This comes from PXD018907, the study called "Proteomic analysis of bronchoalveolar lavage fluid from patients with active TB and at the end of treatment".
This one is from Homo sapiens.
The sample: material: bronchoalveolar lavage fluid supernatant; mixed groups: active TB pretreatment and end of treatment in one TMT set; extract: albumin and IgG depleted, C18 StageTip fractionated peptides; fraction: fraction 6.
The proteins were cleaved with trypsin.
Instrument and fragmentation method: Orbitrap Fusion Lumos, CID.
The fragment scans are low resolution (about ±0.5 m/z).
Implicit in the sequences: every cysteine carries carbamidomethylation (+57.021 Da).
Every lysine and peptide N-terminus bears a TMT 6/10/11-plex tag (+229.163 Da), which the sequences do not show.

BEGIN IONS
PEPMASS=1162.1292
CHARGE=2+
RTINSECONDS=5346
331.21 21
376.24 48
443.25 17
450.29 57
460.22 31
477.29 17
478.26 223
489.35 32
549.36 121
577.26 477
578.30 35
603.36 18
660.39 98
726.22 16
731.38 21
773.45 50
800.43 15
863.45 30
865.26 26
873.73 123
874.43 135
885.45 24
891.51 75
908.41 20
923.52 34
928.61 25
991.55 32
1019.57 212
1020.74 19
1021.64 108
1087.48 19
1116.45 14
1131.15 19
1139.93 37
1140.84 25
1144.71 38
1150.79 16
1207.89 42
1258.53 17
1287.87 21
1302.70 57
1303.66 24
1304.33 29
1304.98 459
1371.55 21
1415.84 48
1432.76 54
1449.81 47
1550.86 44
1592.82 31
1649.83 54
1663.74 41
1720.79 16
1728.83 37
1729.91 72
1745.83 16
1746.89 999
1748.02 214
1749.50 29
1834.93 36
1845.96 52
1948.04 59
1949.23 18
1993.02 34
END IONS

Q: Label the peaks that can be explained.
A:
mz,ion
331.21,b1
376.24,y1
450.29,a2
460.22,b2-H2O
478.26,b2
489.35,y2
549.36,a3
577.26,b3
578.30,b3 iso1
603.36,y3
660.39,y4
731.38,b5
773.45,y5
863.45,a6
873.73,y14²⁺ or b6-H2O
874.43,y6
891.51,b6
923.52,y15²⁺
991.55,a7
1019.57,b7
1020.74,b7 iso1
1021.64,y7
1302.70,b10
1303.66,b10 iso1
1304.98,y10
1415.84,y11-NH3
1449.81,b11
1550.86,b12
1592.82,y12
1649.83,y13
1663.74,b13
1720.79,b14
1728.83,y14-H2O
1729.91,y14-NH3
1746.89,y14
1748.02,y14 iso1
1834.93,b15
1845.96,y15
1948.04,b16
1949.23,b16 iso1
1993.02,y16

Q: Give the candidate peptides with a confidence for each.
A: TFVPGCQPGEFTLGNIK [firm, 99%]

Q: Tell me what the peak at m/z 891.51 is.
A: m/z 891.51 is assigned as b6, that is, the first 6 residues (TFVPGC), charge 1+.

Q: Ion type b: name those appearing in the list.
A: b1, b2, b3, b5, b6, b7, b10, b11, b12, b13, b14, b15 and b16.

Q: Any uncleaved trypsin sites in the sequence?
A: None.